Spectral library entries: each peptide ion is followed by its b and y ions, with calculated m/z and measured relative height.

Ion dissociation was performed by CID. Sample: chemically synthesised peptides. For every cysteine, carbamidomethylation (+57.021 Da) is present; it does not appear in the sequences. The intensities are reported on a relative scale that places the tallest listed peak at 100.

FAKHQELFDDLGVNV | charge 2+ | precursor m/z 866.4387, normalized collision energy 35
331.198:2 = y3 / 388.219:2 = y4 / 484.267:3 = b4 / 501.303:12 = y5 / 558.777:1 = b9^2+
612.325:8 = b5 / 616.330:9 = y6 / 672.833:9 = b11^2+ / 693.338:4 = y12^2+ / 701.344:19 = b12^2+
731.357:8 = y7 / 741.368:18 = b6 / 750.878:100 = b13^2+ / 757.386:3 = y13^2+ / 792.904:3 = y14^2+
807.899:52 = b14^2+ / 854.452:12 = b7 / 878.425:3 = y8 / 991.509:6 = y9 / 1001.520:21 = b8
1116.547:29 = b9 / 1120.552:3 = y10 / 1231.574:28 = b10 / 1248.611:3 = y11 / 1344.658:17 = b11
1385.670:8 = y12 / 1401.680:5 = b12 / 1500.748:14 = b13

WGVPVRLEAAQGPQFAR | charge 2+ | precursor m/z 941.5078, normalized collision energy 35
343.176:12 = b3 / 393.224:18 = y3 / 437.730:5 = y8^2+ / 440.229:9 = b4 / 473.249:3 = y9^2+
504.785:5 = b9^2+ / 521.283:3 = y4 / 537.770:3 = y10^2+ / 539.298:11 = b5 / 540.303:8 = b10^2+
594.312:6 = y11^2+ / 604.333:5 = b11^2+ / 618.336:59 = y5 / 632.844:5 = b12^2+ / 672.363:17 = y12^2+
675.357:82 = y6 / 681.370:11 = b13^2+ / 695.399:53 = b6 / 721.897:6 = y13^2+ / 745.399:6 = b14^2+
770.423:70 = y14^2+ / 803.416:50 = y7 / 808.483:36 = b7 / 818.933:20 = b15^2+ / 819.957:17 = y15^2+
848.468:21 = y16^2+ / 854.452:14 = b16^2+ / 874.453:64 = y8 / 937.525:12 = b8 / 945.490:38 = y9
1008.562:33 = b9 / 1074.533:67 = y10 / 1079.600:52 = b10 / 1187.617:100 = y11 / 1207.658:94 = b11
1264.680:58 = b12 / 1343.718:3 = y12 / 1361.732:5 = b13 / 1442.786:3 = y13 / 1489.791:18 = b14
1539.839:5 = y14 / 1636.859:5 = b15 / 1638.907:5 = y15 / 1707.897:39 = b16

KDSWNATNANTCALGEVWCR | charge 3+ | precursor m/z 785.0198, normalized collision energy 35
244.129:2 = b2 / 261.118:2 = y3^2+ / 310.652:1 = y4^2+ / 316.145:2 = b5^2+ / 335.150:17 = y2
375.174:2 = y5^2+ / 402.188:1 = b7^2+ / 403.684:3 = y6^2+ / 460.226:4 = y7^2+ / 494.728:3 = b9^2+
495.745:6 = y8^2+ / 517.241:2 = b4 / 521.229:60 = y3 / 551.749:3 = b10^2+ / 575.760:2 = y9^2+
602.273:10 = b11^2+ / 620.297:34 = y4 / 626.284:8 = y10^2+ / 631.283:5 = b5 / 682.288:8 = b12^2+
702.321:6 = b6 / 717.807:12 = b13^2+ / 718.824:13 = y12^2+ / 749.340:32 = y5 / 774.349:50 = b14^2+
775.846:48 = y13^2+ / 802.860:5 = b15^2+ / 803.368:11 = b7 / 806.361:100 = y6 / 826.369:7 = y14^2+
861.888:3 = y15^2+ / 867.381:32 = b16^2+ / 917.411:47 = b8 / 919.445:30 = y7 / 988.448:7 = b9
990.483:15 = y8 / 1009.955:19 = b18^2+ / 1055.465:3 = y18^2+ / 1089.970:17 = b19^2+ / 1102.491:8 = b10
1112.979:1 = y19^2+ / 1150.513:9 = y9 / 1203.539:4 = b11 / 1251.561:4 = y10 / 1363.570:3 = b12
1365.604:4 = y11 / 1434.607:3 = b13

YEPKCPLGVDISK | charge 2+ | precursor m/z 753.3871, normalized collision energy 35
234.145:1 = y2 / 293.113:2 = b2 / 347.229:3 = y3 / 462.256:2 = y4 / 494.760:3 = y9^2+
558.808:1 = y10^2+ / 580.276:1 = b10^2+ / 607.334:100 = y11^2+ / 618.346:3 = y6 / 678.292:6 = b5
680.334:1 = b12^2+ / 731.430:5 = y7 / 828.483:13 = y8 / 988.513:16 = y9 / 1044.518:2 = b9
1116.608:1 = y10 / 1159.545:2 = b10 / 1213.661:7 = y11 / 1272.629:1 = b11

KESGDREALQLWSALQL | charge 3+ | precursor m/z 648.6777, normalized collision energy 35
260.160:6 = y2 / 373.245:2 = y3 / 493.749:3 = b9^2+ / 531.314:3 = y5 / 557.778:5 = b10^2+
614.320:10 = b11^2+ / 707.360:27 = b12^2+ / 717.393:2 = y6 / 750.876:13 = b13^2+ / 786.394:88 = b14^2+
830.477:1 = y7 / 842.936:96 = b15^2+ / 843.944:20 = y15^2+ / 906.966:100 = b16^2+ / 908.465:8 = y16^2+

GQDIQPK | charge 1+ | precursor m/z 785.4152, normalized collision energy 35
244.166:39 = y2 / 301.114:73 = b3 / 372.224:21 = y3 / 414.198:66 = b4 / 485.308:100 = y4
542.257:76 = b5 / 600.335:27 = y5 / 639.310:8 = b6 / 728.394:2 = y6

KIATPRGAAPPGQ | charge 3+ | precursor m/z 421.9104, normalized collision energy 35
147.076:10 = y1 / 204.098:6 = y2 / 301.151:5 = y3 / 398.203:15 = y4 / 433.764:46 = b9^2+
482.290:44 = b10^2+ / 530.817:26 = b11^2+ / 559.327:100 = b12^2+ / 568.315:3 = y12^2+

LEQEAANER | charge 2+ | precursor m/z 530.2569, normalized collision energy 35
175.119:7 = y1 / 243.134:30 = b2 / 280.643:4 = y5^2+ / 304.162:12 = y2 / 345.164:1 = y6^2+
371.193:18 = b3 / 409.194:74 = y7^2+ / 418.204:42 = y3 / 473.715:22 = y8^2+ / 489.242:61 = y4
500.235:25 = b4 / 560.279:54 = y5 / 571.272:18 = b5 / 642.309:15 = b6 / 689.321:63 = y6
756.352:4 = b7 / 817.380:100 = y7 / 885.395:5 = b8 / 946.422:5 = y8

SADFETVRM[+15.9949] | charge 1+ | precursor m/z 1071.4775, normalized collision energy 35
522.270:9 = y4 / 550.214:1 = b5 / 651.262:6 = b6 / 750.330:5 = b7 / 798.381:100 = y6
906.432:42 = b8 / 913.408:9 = y7

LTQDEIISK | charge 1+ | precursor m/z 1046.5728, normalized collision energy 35
343.198:3 = b3 / 347.229:15 = y3 / 458.225:23 = b4 / 460.313:38 = y4 / 587.267:44 = b5
589.356:64 = y5 / 700.351:100 = b6 / 704.383:24 = y6 / 813.435:44 = b7 / 832.441:17 = y7
900.467:19 = b8 / 933.489:11 = y8

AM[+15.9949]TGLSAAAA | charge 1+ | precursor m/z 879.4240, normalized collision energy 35
490.233:5 = b5 / 577.265:5 = b6 / 648.302:14 = b7 / 661.352:14 = y8 / 719.339:48 = b8
790.376:100 = b9 / 808.387:2 = y9

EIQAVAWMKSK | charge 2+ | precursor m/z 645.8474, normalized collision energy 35
234.145:12 = y2 / 243.134:6 = b2 / 362.240:9 = y3 / 371.193:12 = b3 / 425.236:9 = y7^2+
442.230:22 = b4 / 460.755:3 = y8^2+ / 493.280:25 = y4 / 524.784:50 = y9^2+ / 529.279:9 = b9^2+
541.298:19 = b5 / 572.795:6 = b10^2+ / 581.326:25 = y10^2+ / 612.335:9 = b6 / 679.360:41 = y5
750.397:100 = y6 / 798.414:9 = b7 / 849.465:50 = y7 / 920.502:50 = y8 / 929.455:16 = b8
1048.561:28 = y9 / 1057.550:6 = b9 / 1144.582:19 = b10 / 1161.645:6 = y10

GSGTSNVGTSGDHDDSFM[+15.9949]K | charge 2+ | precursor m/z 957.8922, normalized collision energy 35
294.148:3 = y2 / 441.217:4 = y3 / 504.205:2 = b6 / 528.249:25 = y4 / 579.245:9 = b13^2+
603.273:9 = b7 / 643.276:22 = y5 / 656.759:1 = y12^2+ / 660.295:2 = b8 / 694.271:5 = b15^2+
706.293:3 = y13^2+ / 758.303:14 = y6 / 761.342:5 = b9 / 763.315:12 = y14^2+ / 806.831:16 = y15^2+
811.322:2 = b17^2+ / 848.374:4 = b10 / 857.355:9 = y16^2+ / 884.839:11 = b18^2+ / 885.865:27 = y17^2+
895.361:40 = y7 / 905.396:1 = b11 / 929.381:3 = y18^2+ / 1010.388:7 = y8 / 1020.423:15 = b12
1067.410:23 = y9 / 1154.442:27 = y10 / 1157.482:13 = b13 / 1255.490:18 = y11 / 1272.509:22 = b14
1312.511:100 = y12 / 1387.536:40 = b15 / 1411.579:19 = y13 / 1474.568:5 = b16 / 1525.622:5 = y14
1612.654:3 = y15 / 1621.636:8 = b17 / 1768.672:1 = b18